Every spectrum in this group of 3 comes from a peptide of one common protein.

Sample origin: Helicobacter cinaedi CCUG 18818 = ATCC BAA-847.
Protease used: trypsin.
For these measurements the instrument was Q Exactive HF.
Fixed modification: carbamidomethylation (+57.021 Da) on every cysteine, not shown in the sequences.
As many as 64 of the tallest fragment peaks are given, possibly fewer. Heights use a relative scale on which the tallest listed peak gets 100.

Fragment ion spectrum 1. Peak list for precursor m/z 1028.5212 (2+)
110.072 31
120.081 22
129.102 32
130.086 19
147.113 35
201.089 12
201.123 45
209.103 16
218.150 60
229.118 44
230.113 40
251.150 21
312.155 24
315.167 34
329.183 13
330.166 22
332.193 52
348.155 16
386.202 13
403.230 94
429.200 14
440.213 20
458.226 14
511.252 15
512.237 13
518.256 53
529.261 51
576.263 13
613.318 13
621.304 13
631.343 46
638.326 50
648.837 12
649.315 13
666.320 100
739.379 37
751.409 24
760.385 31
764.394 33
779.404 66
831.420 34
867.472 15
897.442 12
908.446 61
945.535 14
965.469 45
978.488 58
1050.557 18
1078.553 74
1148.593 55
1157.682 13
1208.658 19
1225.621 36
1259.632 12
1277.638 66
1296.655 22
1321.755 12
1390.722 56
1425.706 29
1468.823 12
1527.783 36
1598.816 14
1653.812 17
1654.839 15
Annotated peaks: 147.113 -> y1+ +K | 218.150 -> y2+ +A | 332.193 -> y3+ +N | 403.230 -> y4+ +A | 518.256 -> y5+ +D | 631.343 -> y6+ +L | 760.385 -> y7+ +E | 831.420 -> y8+ +A | 978.488 -> y9+ +F | 1148.593 -> y11+ +GI | 1277.638 -> y12+ +E | 1390.722 -> y13+ +L | 1527.783 -> y14+ +H | 764.394 -> y14++ | 1598.816 -> y15+ +A | 229.118 -> b2+ +DL | 330.166 -> b3+ +T | 458.226 -> b4+ +Q | 529.261 -> b5+ +A | 666.320 -> b6+ +H | 779.404 -> b7+ +L | 908.446 -> b8+ +E | 965.469 -> b9+ +G | 1078.553 -> b10+ +I | 1225.621 -> b11+ +F | 613.318 -> b11++ | 1296.655 -> b12+ +A | 648.837 -> b12++ | 1425.706 -> b13+ +E | 1653.812 -> b15+ +LD | 129.102 -> y1-H2O+ | 130.086 -> y1-NH3+ | 315.167 -> y3-NH3+ | 386.202 -> y4-NH3+ | 1259.632 -> y12-H2O+ | 312.155 -> b3-H2O+ | 440.213 -> b4-H2O+ | 511.252 -> b5-H2O+ | 512.237 -> b5-NH3+ | 201.123 -> a2+ | 638.326 -> a6+ | 751.409 -> a7+ | 1050.557 -> a10+ | 201.089 -> internal AE | 209.103 -> internal AH | 230.113 -> internal TQ | 251.150 -> internal HL | 348.155 -> internal FAE | 429.200 -> internal AELD | 110.072 -> imm. H | 120.081 -> imm. F
Proposed sequence: DLTQAHLEGIFAELDANAK
Confidence: high
Close rivals: none

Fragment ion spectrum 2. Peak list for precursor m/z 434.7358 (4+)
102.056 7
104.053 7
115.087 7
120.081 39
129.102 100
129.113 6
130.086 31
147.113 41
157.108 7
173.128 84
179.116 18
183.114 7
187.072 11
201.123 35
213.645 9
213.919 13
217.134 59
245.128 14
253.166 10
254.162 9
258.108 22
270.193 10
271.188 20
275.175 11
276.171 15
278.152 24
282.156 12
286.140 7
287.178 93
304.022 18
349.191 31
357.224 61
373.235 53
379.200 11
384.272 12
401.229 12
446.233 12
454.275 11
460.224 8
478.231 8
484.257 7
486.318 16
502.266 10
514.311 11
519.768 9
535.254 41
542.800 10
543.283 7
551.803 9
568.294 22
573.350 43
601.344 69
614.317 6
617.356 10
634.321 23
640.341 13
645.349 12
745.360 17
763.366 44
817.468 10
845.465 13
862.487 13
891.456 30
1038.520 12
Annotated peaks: 147.113 -> y1+ +K | 278.152 -> y2+ +M | 349.191 -> y3+ +A | 478.231 -> y4+ +E | 535.254 -> y5+ +G | 634.321 -> y6+ +V | 763.366 -> y7+ +E | 891.456 -> y8+ +K | 446.233 -> y8++ | 1038.520 -> y9+ +F | 519.768 -> y9++ | 568.294 -> y10++ +P | 379.200 -> y10+++ | 201.123 -> b2+ +SL | 357.224 -> b3+ +R | 179.116 -> b3++ | 454.275 -> b4+ +P | 601.344 -> b5+ +F | 845.465 -> b7+ +PF | 551.803 -> b9++ +KE | 401.229 -> b10+++ +V | 129.102 -> y1-H2O+ | 130.086 -> y1-NH3+ | 460.224 -> y4-H2O+ | 745.360 -> y7-H2O+ | 183.114 -> b2-H2O+ | 542.800 -> b9-H2O++ | 173.128 -> a2+ | 573.350 -> a5+ | 817.468 -> a7+ | 187.072 -> internal GE | 217.134 -> internal PF-CO | 245.128 -> internal PF | 254.162 -> internal RP | 258.108 -> internal GEA | 270.193 -> internal LR | 276.171 -> internal FK | 286.140 -> internal EVG | 502.266 -> internal PFKE | 514.311 -> internal LRPF | 102.056 -> imm. E | 104.053 -> imm. M | 120.081 -> imm. F | 129.113 -> imm. R
Proposed sequence: SLRPFPFKEVGEAMK
Confidence: high
Close rivals: none

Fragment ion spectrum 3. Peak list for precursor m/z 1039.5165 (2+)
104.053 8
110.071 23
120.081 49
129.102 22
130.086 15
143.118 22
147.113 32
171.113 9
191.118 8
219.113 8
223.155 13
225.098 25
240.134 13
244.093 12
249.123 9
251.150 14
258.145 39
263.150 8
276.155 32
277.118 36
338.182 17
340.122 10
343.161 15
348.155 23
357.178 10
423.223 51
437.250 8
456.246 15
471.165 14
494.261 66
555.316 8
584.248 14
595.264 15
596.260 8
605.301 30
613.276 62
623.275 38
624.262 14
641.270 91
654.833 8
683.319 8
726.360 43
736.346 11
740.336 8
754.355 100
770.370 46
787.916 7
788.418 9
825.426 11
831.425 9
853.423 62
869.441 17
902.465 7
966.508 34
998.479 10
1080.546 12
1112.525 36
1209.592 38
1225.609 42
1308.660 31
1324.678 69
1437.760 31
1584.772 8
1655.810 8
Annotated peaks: 147.113 -> y1+ +K | 276.155 -> y2+ +E | 423.223 -> y3+ +F | 494.261 -> y4+ +A | 770.370 -> y6+ +FE | 869.441 -> y7+ +V | 998.479 -> y8+ +E | 1112.525 -> y9+ +N | 1225.609 -> y10+ +I | 1324.678 -> y11+ +V | 1437.760 -> y12+ +I | 787.916 -> y13++ +H | 831.425 -> y14++ +S | 171.113 -> b2+ +GI | 641.270 -> b6+ | 754.355 -> b7+ +I | 853.423 -> b8+ +V | 966.508 -> b9+ +I | 1080.546 -> b10+ +N | 1209.592 -> b11+ +E | 605.301 -> b11++ | 1308.660 -> b12+ +V | 654.833 -> b12++ | 1584.772 -> b14+ +FE | 1655.810 -> b15+ +A | 129.102 -> y1-H2O+ | 130.086 -> y1-NH3+ | 258.145 -> y2-H2O+ | 736.346 -> b7-H2O+ | 143.118 -> a2+ | 613.276 -> a6+ | 726.360 -> a7+ | 825.426 -> a8+ | 191.118 -> internal AF-CO | 219.113 -> internal AF | 223.155 -> internal HI-CO | 225.098 -> internal SH | 244.093 -> internal NE | 249.123 -> internal FE-CO | 251.150 -> internal HI | 277.118 -> internal FE | 338.182 -> internal SHI | 340.122 -> internal DSH | 343.161 -> internal NEV | 348.155 -> internal FEA | 357.178 -> internal INE | 437.250 -> internal SHIV | 456.246 -> internal VINE | 471.165 -> internal MDSH | 104.053 -> imm. M | 110.071 -> imm. H | 120.081 -> imm. F | 788.418 -> y13++ 13C
Proposed sequence: GIMDSHIVINEVFEAFEK
Confidence: high
Close rivals: none

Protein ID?
Pyruvate flavodoxin oxidoreductase subunit alpha (porA, A0AAI8MHN1).

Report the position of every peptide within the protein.
GIMDSHIVINEVFEAFEK (234-251), SLRPFPFKEVGEAMK (304-318), DLTQAHLEGIFAELDANAK (366-384).

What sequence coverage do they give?
Residue count: 52 covered of 406 total (13%).